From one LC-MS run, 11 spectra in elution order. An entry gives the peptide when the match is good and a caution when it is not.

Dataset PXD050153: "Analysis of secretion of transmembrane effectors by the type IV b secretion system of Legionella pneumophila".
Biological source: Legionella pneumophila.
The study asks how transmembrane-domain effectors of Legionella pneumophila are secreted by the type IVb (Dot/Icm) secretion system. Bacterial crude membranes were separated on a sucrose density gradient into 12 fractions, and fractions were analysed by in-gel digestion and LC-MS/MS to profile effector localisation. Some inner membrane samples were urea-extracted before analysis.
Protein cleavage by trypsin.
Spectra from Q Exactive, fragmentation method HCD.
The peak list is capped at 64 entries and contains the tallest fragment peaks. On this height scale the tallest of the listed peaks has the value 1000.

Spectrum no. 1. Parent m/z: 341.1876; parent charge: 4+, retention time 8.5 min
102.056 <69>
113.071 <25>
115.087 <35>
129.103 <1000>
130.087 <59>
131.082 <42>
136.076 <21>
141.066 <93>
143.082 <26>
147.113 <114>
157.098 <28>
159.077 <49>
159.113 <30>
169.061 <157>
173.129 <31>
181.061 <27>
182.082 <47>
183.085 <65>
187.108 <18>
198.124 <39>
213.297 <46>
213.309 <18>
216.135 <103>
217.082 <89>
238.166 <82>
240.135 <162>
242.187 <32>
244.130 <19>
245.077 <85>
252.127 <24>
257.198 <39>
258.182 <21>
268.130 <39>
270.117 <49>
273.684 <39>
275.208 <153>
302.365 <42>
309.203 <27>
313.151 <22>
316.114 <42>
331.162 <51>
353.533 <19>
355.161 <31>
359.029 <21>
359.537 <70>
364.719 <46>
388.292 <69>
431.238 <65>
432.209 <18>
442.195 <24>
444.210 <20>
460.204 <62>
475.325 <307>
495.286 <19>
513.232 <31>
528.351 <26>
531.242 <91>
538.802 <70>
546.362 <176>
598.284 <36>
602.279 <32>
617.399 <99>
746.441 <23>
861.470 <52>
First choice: EGVSKDEAASIKK [0.99]
Modified residues: none
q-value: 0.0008
Stretches of unproven order: E1-V3
Fragment ions:
102.056 <69> <a1>
113.071 <25> <?>
115.087 <35> <internal AA-CO>
129.103 <1000> <y1-H2O>
130.087 <59> <y1-NH3>
131.082 <42> <?>
136.076 <21> <?>
141.066 <93> <?>
143.082 <26> <internal AA>
147.113 <114> <y1>
157.098 <28> <internal GV>
159.077 <49> <a2>
159.113 <30> <y4+++>
169.061 <157> <b2-H2O>
173.129 <31> <?>
181.061 <27> <?>
182.082 <47> <?>
183.085 <65> <?>
187.108 <18> <internal VS>
198.124 <39> <internal SK-H2O>
213.297 <46> <?>
213.309 <18> <?>
216.135 <103> <internal SK>
217.082 <89> <internal DE-CO>
238.166 <82> <y4++>
240.135 <162> <?>
242.187 <32> <internal IK>
244.130 <19> <internal KD>
245.077 <85> <internal DE>
252.127 <24> <?>
257.198 <39> <y2-H2O>
258.182 <21> <y2-NH3>
268.130 <39> <b3-H2O>
270.117 <49> <?>
273.684 <39> <y5++>
275.208 <153> <y2>
302.365 <42> <?>
309.203 <27> <y6++>
313.151 <22> <internal SKD-H2O>
316.114 <42> <internal DEA>
331.162 <51> <internal SKD>
353.533 <19> <?>
355.161 <31> <b4-H2O>
359.029 <21> <?>
359.537 <70> <y10+++>
364.719 <46> <y7-H2O++>
388.292 <69> <y3>
431.238 <65> <y8++>
432.209 <18> <?>
442.195 <24> <?>
444.210 <20> <b9++>
460.204 <62> <internal SKDE>
475.325 <307> <y4>
495.286 <19> <y9++>
513.232 <31> <?>
528.351 <26> <y5-H2O>
531.242 <91> <?>
538.802 <70> <y10++>
546.362 <176> <y5>
598.284 <36> <b6-H2O>
602.279 <32> <?>
617.399 <99> <y6>
746.441 <23> <y7>
861.470 <52> <y8>

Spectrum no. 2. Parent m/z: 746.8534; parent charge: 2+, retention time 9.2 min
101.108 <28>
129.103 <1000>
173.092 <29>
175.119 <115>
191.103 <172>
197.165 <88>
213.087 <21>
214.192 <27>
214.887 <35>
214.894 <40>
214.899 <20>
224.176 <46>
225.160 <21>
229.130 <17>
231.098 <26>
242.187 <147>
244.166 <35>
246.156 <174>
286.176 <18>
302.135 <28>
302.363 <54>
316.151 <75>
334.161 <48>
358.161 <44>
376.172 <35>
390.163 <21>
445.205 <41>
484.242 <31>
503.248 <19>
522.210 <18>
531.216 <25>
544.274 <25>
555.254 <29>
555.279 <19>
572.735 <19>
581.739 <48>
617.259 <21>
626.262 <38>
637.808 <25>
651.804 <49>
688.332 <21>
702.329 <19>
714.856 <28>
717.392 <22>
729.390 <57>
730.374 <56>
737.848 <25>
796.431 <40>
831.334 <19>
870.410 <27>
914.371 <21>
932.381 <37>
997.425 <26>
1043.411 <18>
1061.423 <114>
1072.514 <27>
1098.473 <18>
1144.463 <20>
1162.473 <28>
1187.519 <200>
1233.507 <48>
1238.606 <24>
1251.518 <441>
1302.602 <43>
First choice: KIPARDDM(+15.99)ETETA [0.90]
Modified residues: oxidation on M8
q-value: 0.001
Stretches of unproven order: K1-I2, P3-D7, M8-E9, T10-E11
Fragment ions:
101.108 <28> <a1>
129.103 <1000> <?>
173.092 <29> <y2-H2O>
175.119 <115> <?>
191.103 <172> <y2>
197.165 <88> <?>
213.087 <21> <?>
214.192 <27> <a2>
214.887 <35> <?>
214.894 <40> <?>
214.899 <20> <?>
224.176 <46> <b2-H2O>
225.160 <21> <b2-NH3>
229.130 <17> <?>
231.098 <26> <?>
242.187 <147> <b2>
244.166 <35> <?>
246.156 <174> <?>
286.176 <18> <?>
302.135 <28> <y3-H2O>
302.363 <54> <?>
316.151 <75> <?>
334.161 <48> <?>
358.161 <44> <?>
376.172 <35> <?>
390.163 <21> <?>
445.205 <41> <?>
484.242 <31> <?>
503.248 <19> <?>
522.210 <18> <?>
531.216 <25> <?>
544.274 <25> <?>
555.254 <29> <internal PARDD>
555.279 <19> <?>
572.735 <19> <?>
581.739 <48> <?>
617.259 <21> <y11-H2O++>
626.262 <38> <y11++>
637.808 <25> <?>
651.804 <49> <b11++>
688.332 <21> <?>
702.329 <19> <b12++>
714.856 <28> <parent-CH4SO++>
717.392 <22> <?>
729.390 <57> <?>
730.374 <56> <?>
737.848 <25> <parent-H2O++>
796.431 <40> <b7>
831.334 <19> <?>
870.410 <27> <?>
914.371 <21> <?>
932.381 <37> <?>
997.425 <26> <?>
1043.411 <18> <?>
1061.423 <114> <?>
1072.514 <27> <b9>
1098.473 <18> <?>
1144.463 <20> <?>
1162.473 <28> <?>
1187.519 <200> <y11-CH4SO>
1233.507 <48> <y11-H2O>
1238.606 <24> <b11-CH4SO>
1251.518 <441> <y11>
1302.602 <43> <b11>

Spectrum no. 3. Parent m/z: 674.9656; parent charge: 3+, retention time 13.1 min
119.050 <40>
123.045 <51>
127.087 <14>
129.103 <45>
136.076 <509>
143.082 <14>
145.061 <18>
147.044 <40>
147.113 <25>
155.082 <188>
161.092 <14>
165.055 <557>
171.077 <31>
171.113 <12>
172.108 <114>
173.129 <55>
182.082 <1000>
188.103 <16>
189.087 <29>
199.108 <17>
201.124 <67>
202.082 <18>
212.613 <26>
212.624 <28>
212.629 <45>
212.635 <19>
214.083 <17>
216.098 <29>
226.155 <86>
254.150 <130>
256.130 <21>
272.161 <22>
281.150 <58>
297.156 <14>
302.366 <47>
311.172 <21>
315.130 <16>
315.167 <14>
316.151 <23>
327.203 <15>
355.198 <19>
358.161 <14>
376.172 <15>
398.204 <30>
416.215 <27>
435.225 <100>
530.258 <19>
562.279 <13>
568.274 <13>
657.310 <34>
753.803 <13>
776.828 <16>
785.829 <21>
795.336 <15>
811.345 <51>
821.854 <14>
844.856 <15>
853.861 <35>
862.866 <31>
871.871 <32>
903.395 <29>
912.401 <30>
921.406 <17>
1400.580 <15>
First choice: unidentified

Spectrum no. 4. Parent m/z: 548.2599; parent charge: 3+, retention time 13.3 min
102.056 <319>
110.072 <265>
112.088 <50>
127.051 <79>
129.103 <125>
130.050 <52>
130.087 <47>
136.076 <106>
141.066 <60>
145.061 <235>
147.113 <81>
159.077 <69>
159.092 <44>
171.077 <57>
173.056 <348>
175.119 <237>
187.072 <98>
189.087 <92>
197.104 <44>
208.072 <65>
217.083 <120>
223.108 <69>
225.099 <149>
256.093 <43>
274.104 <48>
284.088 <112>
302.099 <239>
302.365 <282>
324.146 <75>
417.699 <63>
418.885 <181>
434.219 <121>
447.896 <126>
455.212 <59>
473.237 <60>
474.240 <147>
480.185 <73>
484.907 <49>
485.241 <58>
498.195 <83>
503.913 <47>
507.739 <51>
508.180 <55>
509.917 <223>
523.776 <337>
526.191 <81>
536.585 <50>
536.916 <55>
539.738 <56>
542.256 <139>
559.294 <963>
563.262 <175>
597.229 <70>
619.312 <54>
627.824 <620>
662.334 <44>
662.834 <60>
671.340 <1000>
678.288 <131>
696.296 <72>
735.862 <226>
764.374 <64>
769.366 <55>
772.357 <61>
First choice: DGESHAVIRDEMQR [0.99]
Modified residues: none
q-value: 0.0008
Stretches of unproven order: M12-Q13
Fragment ions:
102.056 <319> <imm E>
110.072 <265> <imm H>
112.088 <50> <imm R-NH3>
127.051 <79> <?>
129.103 <125> <?>
130.050 <52> <?>
130.087 <47> <?>
136.076 <106> <?>
141.066 <60> <?>
145.061 <235> <a2>
147.113 <81> <?>
159.077 <69> <internal GE-CO>
159.092 <44> <?>
171.077 <57> <?>
173.056 <348> <b2>
175.119 <237> <y1>
187.072 <98> <internal GE>
189.087 <92> <internal ES-CO>
197.104 <44> <internal SH-CO>
208.072 <65> <?>
217.083 <120> <internal ES>
223.108 <69> <?>
225.099 <149> <internal SH>
256.093 <43> <?>
274.104 <48> <a3>
284.088 <112> <b3-H2O>
302.099 <239> <b3>
302.365 <282> <?>
324.146 <75> <?>
417.699 <63> <y6++>
418.885 <181> <?>
434.219 <121> <y3>
447.896 <126> <y11+++>
455.212 <59> <?>
473.237 <60> <?>
474.240 <147> <y7++>
480.185 <73> <?>
484.907 <49> <?>
485.241 <58> <?>
498.195 <83> <a5>
503.913 <47> <?>
507.739 <51> <?>
508.180 <55> <b5-H2O>
509.917 <223> <y13+++>
523.776 <337> <y8++>
526.191 <81> <b5>
536.585 <50> <?>
536.916 <55> <?>
539.738 <56> <?>
542.256 <139> <parent-H2O+++>
559.294 <963> <y9++>
563.262 <175> <y4>
597.229 <70> <b6>
619.312 <54> <y10-NH3++>
627.824 <620> <y10++>
662.334 <44> <y11-H2O++>
662.834 <60> <y11-H2O++ isotope>
671.340 <1000> <y11++>
678.288 <131> <y5>
696.296 <72> <b7>
735.862 <226> <y12++>
764.374 <64> <y13++>
769.366 <55> <?>
772.357 <61> <?>

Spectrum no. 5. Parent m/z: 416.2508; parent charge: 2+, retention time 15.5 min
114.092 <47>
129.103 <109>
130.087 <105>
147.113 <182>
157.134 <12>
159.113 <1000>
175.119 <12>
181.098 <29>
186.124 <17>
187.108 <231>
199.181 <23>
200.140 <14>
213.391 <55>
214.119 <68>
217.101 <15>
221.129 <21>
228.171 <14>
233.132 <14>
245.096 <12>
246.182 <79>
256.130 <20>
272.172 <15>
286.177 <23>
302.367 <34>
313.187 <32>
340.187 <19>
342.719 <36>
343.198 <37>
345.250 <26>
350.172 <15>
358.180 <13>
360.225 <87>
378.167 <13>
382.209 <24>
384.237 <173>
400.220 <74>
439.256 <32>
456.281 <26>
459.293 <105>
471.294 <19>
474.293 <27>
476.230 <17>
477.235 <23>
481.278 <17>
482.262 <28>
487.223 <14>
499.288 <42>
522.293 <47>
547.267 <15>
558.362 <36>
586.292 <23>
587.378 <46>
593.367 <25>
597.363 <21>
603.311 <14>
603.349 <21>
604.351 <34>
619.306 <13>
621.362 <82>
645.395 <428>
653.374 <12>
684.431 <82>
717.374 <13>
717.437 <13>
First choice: SVSVVNVK [0.95]
Modified residues: none
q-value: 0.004
Stretches of unproven order: S1-V2
Fragment ions:
114.092 <47> <?>
129.103 <109> <y1-H2O>
130.087 <105> <y1-NH3>
147.113 <182> <y1>
157.134 <12> <?>
159.113 <1000> <a2>
175.119 <12> <?>
181.098 <29> <?>
186.124 <17> <internal VN-CO>
187.108 <231> <b2>
199.181 <23> <?>
200.140 <14> <?>
213.391 <55> <?>
214.119 <68> <internal VN>
217.101 <15> <?>
221.129 <21> <?>
228.171 <14> <y2-H2O>
233.132 <14> <?>
245.096 <12> <?>
246.182 <79> <y2>
256.130 <20> <b3-H2O>
272.172 <15> <?>
286.177 <23> <internal VSV>
302.367 <34> <?>
313.187 <32> <internal VVN>
340.187 <19> <?>
342.719 <36> <?>
343.198 <37> <y3-NH3>
345.250 <26> <?>
350.172 <15> <?>
358.180 <13> <?>
360.225 <87> <y3>
378.167 <13> <?>
382.209 <24> <?>
384.237 <173> <?>
400.220 <74> <internal SVVN>
439.256 <32> <?>
456.281 <26> <?>
459.293 <105> <y4>
471.294 <19> <?>
474.293 <27> <?>
476.230 <17> <?>
477.235 <23> <?>
481.278 <17> <?>
482.262 <28> <?>
487.223 <14> <?>
499.288 <42> <?>
522.293 <47> <?>
547.267 <15> <?>
558.362 <36> <y5>
586.292 <23> <?>
587.378 <46> <?>
593.367 <25> <?>
597.363 <21> <?>
603.311 <14> <?>
603.349 <21> <?>
604.351 <34> <?>
619.306 <13> <?>
621.362 <82> <?>
645.395 <428> <y6>
653.374 <12> <?>
684.431 <82> <?>
717.374 <13> <?>
717.437 <13> <?>
Probable co-eluting peptide: M(+15.99)PIEVVK (2+, m/z 416.24): b2 245.096; y3 345.250; b3 358.180; y4 474.293; b4 487.223; b5 586.292; y5 587.378; y6 684.431

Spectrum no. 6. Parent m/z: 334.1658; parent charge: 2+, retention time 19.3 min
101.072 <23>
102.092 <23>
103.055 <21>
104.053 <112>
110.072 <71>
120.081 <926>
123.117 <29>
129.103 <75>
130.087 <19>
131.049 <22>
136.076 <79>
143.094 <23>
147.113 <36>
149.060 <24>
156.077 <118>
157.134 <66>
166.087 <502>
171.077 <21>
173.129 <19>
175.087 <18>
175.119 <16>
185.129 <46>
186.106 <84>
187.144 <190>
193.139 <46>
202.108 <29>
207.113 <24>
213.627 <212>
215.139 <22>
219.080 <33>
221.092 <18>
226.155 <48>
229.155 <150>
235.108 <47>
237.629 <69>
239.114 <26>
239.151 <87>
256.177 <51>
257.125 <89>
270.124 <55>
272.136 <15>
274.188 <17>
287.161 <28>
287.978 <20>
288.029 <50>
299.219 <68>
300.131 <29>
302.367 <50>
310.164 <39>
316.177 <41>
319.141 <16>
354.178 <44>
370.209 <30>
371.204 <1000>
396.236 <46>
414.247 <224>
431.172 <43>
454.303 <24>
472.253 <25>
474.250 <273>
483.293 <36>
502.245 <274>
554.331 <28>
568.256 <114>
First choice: no reliable match

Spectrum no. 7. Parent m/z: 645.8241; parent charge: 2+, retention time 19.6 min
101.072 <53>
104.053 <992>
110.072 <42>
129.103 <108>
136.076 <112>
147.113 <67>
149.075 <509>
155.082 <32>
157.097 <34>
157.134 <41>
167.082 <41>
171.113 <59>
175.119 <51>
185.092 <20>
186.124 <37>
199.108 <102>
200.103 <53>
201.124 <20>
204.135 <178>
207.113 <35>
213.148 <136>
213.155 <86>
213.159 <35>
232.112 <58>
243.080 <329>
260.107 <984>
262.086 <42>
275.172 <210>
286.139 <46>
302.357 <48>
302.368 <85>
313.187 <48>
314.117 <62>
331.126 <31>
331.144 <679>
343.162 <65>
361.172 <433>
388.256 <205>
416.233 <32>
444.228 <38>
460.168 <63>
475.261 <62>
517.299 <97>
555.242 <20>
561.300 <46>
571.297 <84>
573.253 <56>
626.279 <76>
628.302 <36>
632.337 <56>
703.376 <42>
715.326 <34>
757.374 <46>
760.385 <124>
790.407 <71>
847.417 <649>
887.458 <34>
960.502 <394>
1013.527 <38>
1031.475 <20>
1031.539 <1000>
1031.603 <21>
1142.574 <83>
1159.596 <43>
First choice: MQALSNEELAGK [0.99]
Modified residues: none
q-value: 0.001
Stretches of unproven order: N6-E7
Fragment ions:
101.072 <53> <imm Q>
104.053 <992> <imm M>
110.072 <42> <?>
129.103 <108> <y1-H2O>
136.076 <112> <?>
147.113 <67> <y1>
149.075 <509> <?>
155.082 <32> <?>
157.097 <34> <?>
157.134 <41> <?>
167.082 <41> <?>
171.113 <59> <?>
175.119 <51> <?>
185.092 <20> <?>
186.124 <37> <y2-H2O>
199.108 <102> <?>
200.103 <53> <internal QA>
201.124 <20> <internal LS>
204.135 <178> <y2>
207.113 <35> <?>
213.148 <136> <?>
213.155 <86> <?>
213.159 <35> <?>
232.112 <58> <a2>
243.080 <329> <b2-NH3>
260.107 <984> <b2>
262.086 <42> <?>
275.172 <210> <y3>
286.139 <46> <?>
302.357 <48> <?>
302.368 <85> <?>
313.187 <48> <internal QAL>
314.117 <62> <b3-NH3>
331.126 <31> <internal SNE>
331.144 <679> <b3>
343.162 <65> <?>
361.172 <433> <?>
388.256 <205> <y4>
416.233 <32> <a4>
444.228 <38> <b4>
460.168 <63> <internal SNEE>
475.261 <62> <?>
517.299 <97> <y5>
555.242 <20> <?>
561.300 <46> <?>
571.297 <84> <y11-H2O++>
573.253 <56> <?>
626.279 <76> <?>
628.302 <36> <?>
632.337 <56> <?>
703.376 <42> <?>
715.326 <34> <?>
757.374 <46> <?>
760.385 <124> <y7>
790.407 <71> <?>
847.417 <649> <y8>
887.458 <34> <?>
960.502 <394> <y9>
1013.527 <38> <y10-H2O>
1031.475 <20> <?>
1031.539 <1000> <y10>
1031.603 <21> <?>
1142.574 <83> <y11-NH3>
1159.596 <43> <y11>

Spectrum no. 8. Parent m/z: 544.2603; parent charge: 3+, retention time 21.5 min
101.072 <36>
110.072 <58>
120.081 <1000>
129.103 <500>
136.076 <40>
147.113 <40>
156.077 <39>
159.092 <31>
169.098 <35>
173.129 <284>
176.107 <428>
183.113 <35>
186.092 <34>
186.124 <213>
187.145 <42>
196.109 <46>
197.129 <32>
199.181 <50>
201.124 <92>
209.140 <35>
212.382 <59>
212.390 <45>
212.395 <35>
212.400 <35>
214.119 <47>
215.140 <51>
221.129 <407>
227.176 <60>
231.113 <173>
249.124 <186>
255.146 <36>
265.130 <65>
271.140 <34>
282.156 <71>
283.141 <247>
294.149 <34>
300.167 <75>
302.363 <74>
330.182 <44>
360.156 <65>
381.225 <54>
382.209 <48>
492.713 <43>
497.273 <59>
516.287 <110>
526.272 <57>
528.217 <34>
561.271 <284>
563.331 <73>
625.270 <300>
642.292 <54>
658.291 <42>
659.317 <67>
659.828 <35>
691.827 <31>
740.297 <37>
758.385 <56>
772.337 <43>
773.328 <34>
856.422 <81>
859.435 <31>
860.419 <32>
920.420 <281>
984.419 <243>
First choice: FTVNGKPFDPSM(+15.99)M(+15.99)K [0.99]
Modified residues: oxidation on M12 and oxidation on M13
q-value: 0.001
Stretches of unproven order: F1-T2, N4-K6, P7-F8, S11-M12
Fragment ions:
101.072 <36> <?>
110.072 <58> <?>
120.081 <1000> <imm F>
129.103 <500> <y1-H2O>
136.076 <40> <?>
147.113 <40> <y1>
156.077 <39> <?>
159.092 <31> <?>
169.098 <35> <?>
173.129 <284> <?>
176.107 <428> <?>
183.113 <35> <?>
186.092 <34> <?>
186.124 <213> <?>
187.145 <42> <?>
196.109 <46> <?>
197.129 <32> <?>
199.181 <50> <?>
201.124 <92> <?>
209.140 <35> <?>
212.382 <59> <?>
212.390 <45> <?>
212.395 <35> <?>
212.400 <35> <?>
214.119 <47> <?>
215.140 <51> <?>
221.129 <407> <a2>
227.176 <60> <?>
231.113 <173> <b2-H2O>
249.124 <186> <b2>
255.146 <36> <?>
265.130 <65> <?>
271.140 <34> <internal VNG>
282.156 <71> <?>
283.141 <247> <?>
294.149 <34> <y2>
300.167 <75> <internal NGK>
302.363 <74> <?>
330.182 <44> <b3-H2O>
360.156 <65> <internal PFD>
381.225 <54> <?>
382.209 <48> <?>
492.713 <43> <y8++>
497.273 <59> <?>
516.287 <110> <?>
526.272 <57> <?>
528.217 <34> <y4>
561.271 <284> <y5-CH4SO>
563.331 <73> <?>
625.270 <300> <y5>
642.292 <54> <y11++>
658.291 <42> <?>
659.317 <67> <?>
659.828 <35> <y12-CH4SO++>
691.827 <31> <y12++>
740.297 <37> <y6>
758.385 <56> <?>
772.337 <43> <?>
773.328 <34> <?>
856.422 <81> <?>
859.435 <31> <?>
860.419 <32> <?>
920.420 <281> <y8-CH4SO>
984.419 <243> <y8>

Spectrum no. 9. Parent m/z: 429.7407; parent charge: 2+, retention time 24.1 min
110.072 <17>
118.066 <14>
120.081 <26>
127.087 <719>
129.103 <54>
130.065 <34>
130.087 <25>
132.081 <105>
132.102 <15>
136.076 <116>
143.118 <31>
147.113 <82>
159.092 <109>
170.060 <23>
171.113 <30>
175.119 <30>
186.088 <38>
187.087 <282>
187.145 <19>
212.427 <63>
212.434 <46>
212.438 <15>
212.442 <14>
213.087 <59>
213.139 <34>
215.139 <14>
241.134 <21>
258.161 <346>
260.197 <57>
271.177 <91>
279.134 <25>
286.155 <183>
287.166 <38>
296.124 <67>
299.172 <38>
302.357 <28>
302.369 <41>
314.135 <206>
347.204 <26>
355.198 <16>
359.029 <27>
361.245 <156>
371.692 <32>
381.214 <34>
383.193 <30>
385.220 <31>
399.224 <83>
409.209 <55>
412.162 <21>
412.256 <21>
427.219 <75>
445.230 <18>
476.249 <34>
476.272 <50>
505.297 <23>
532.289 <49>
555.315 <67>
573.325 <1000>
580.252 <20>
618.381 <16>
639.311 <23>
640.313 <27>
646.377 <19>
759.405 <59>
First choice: VWPDTLK [0.98]
Modified residues: none
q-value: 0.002
Stretches of unproven order: none
Fragment ions:
110.072 <17> <?>
118.066 <14> <?>
120.081 <26> <?>
127.087 <719> <?>
129.103 <54> <y1-H2O>
130.065 <34> <?>
130.087 <25> <y1-NH3>
132.081 <105> <?>
132.102 <15> <?>
136.076 <116> <?>
143.118 <31> <?>
147.113 <82> <y1>
159.092 <109> <imm W>
170.060 <23> <?>
171.113 <30> <?>
175.119 <30> <?>
186.088 <38> <?>
187.087 <282> <?>
187.145 <19> <internal TL-CO>
212.427 <63> <?>
212.434 <46> <?>
212.438 <15> <?>
212.442 <14> <?>
213.087 <59> <internal PD>
213.139 <34> <?>
215.139 <14> <internal TL>
241.134 <21> <?>
258.161 <346> <a2>
260.197 <57> <y2>
271.177 <91> <?>
279.134 <25> <?>
286.155 <183> <b2>
287.166 <38> <y5++>
296.124 <67> <internal PDT-H2O>
299.172 <38> <?>
302.357 <28> <?>
302.369 <41> <?>
314.135 <206> <internal PDT>
347.204 <26> <?>
355.198 <16> <?>
359.029 <27> <?>
361.245 <156> <y3>
371.692 <32> <y6-NH3++>
381.214 <34> <?>
383.193 <30> <?>
385.220 <31> <?>
399.224 <83> <?>
409.209 <55> <?>
412.162 <21> <?>
412.256 <21> <?>
427.219 <75> <internal PDTL>
445.230 <18> <?>
476.249 <34> <?>
476.272 <50> <y4>
505.297 <23> <?>
532.289 <49> <?>
555.315 <67> <y5-H2O>
573.325 <1000> <y5>
580.252 <20> <?>
618.381 <16> <?>
639.311 <23> <?>
640.313 <27> <?>
646.377 <19> <?>
759.405 <59> <y6>
Probable co-eluting peptide: RVEFIYEATR (3+, m/z 428.56): y1 175.119; y3 347.204; b3 385.220; y4 476.249; b4 532.289; y5 639.311

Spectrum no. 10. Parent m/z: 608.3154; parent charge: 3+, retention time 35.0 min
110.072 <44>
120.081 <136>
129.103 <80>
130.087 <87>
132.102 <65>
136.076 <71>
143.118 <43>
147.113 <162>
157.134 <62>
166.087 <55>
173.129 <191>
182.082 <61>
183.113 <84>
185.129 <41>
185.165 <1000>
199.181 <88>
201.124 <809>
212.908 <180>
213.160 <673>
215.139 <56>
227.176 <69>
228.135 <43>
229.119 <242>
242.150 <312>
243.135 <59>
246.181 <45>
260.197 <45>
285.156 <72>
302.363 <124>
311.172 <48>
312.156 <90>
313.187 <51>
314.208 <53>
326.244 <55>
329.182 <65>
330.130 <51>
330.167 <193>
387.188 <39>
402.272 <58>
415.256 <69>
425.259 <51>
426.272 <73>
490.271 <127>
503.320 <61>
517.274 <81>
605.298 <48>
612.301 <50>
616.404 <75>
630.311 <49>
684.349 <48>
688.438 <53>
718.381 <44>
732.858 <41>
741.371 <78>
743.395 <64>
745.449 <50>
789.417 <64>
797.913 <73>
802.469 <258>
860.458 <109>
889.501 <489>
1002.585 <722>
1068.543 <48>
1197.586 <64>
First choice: DLLNGIEYC(+57.02)KEEIVK [0.98]
Modified residues: carbamidomethylation on C9
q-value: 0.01
Stretches of unproven order: D1-L2, G5-I6, Y8-C9, K10-I13
Fragment ions:
110.072 <44> <?>
120.081 <136> <?>
129.103 <80> <y1-H2O>
130.087 <87> <y1-NH3>
132.102 <65> <?>
136.076 <71> <imm Y>
143.118 <43> <?>
147.113 <162> <y1>
157.134 <62> <?>
166.087 <55> <?>
173.129 <191> <?>
182.082 <61> <?>
183.113 <84> <?>
185.129 <41> <?>
185.165 <1000> <?>
199.181 <88> <?>
201.124 <809> <a2>
212.908 <180> <?>
213.160 <673> <?>
215.139 <56> <?>
227.176 <69> <?>
228.135 <43> <?>
229.119 <242> <b2>
242.150 <312> <?>
243.135 <59> <?>
246.181 <45> <y2>
260.197 <45> <?>
285.156 <72> <internal LNG>
302.363 <124> <?>
311.172 <48> <?>
312.156 <90> <?>
313.187 <51> <?>
314.208 <53> <a3>
326.244 <55> <?>
329.182 <65> <?>
330.130 <51> <?>
330.167 <193> <?>
387.188 <39> <internal KEE>
402.272 <58> <?>
415.256 <69> <?>
425.259 <51> <?>
426.272 <73> <?>
490.271 <127> <?>
503.320 <61> <?>
517.274 <81> <?>
605.298 <48> <?>
612.301 <50> <?>
616.404 <75> <?>
630.311 <49> <?>
684.349 <48> <y11++>
688.438 <53> <?>
718.381 <44> <?>
732.858 <41> <y12-NH3++>
741.371 <78> <y12++>
743.395 <64> <?>
745.449 <50> <y6>
789.417 <64> <?>
797.913 <73> <y13++>
802.469 <258> <?>
860.458 <109> <?>
889.501 <489> <?>
1002.585 <722> <?>
1068.543 <48> <y8>
1197.586 <64> <y9>
Probable co-eluting peptide: VILSGELTAAIK (2+, m/z 607.87): b2 213.160; y2 260.197; b3 326.244; y4 402.272; y5 503.320; y6 616.404; y8 802.469; y9 889.501; y10 1002.585

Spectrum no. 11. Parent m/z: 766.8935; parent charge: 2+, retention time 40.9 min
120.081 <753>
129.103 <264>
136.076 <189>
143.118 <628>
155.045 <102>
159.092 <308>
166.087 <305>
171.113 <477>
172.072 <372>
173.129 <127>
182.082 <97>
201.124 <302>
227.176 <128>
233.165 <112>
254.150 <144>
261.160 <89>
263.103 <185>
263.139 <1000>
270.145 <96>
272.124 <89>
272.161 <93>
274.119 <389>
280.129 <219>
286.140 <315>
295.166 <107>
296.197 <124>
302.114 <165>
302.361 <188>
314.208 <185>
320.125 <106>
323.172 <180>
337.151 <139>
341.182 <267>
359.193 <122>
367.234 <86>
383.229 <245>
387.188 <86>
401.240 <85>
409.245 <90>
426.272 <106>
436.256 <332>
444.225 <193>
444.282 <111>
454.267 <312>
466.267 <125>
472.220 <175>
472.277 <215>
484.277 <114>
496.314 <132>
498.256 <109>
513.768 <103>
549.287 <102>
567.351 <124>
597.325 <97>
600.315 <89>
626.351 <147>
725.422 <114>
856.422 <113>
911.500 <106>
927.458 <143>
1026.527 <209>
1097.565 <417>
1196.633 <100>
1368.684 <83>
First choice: unidentified